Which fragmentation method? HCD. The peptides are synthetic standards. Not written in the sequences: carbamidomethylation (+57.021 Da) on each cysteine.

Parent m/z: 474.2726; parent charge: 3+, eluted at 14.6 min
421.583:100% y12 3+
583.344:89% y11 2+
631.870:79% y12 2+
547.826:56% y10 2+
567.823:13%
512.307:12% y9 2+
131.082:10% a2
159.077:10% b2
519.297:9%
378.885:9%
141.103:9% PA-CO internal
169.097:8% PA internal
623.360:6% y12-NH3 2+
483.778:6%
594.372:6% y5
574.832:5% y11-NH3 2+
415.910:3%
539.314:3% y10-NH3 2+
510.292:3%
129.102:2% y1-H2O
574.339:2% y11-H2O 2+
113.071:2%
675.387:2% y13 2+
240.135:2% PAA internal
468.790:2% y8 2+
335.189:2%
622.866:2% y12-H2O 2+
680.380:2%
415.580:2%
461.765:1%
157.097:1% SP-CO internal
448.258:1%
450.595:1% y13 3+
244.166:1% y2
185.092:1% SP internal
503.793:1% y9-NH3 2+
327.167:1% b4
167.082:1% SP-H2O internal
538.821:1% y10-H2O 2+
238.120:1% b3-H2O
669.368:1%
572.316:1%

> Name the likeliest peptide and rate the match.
{"ASPAASSVRPPRPK": 0.99}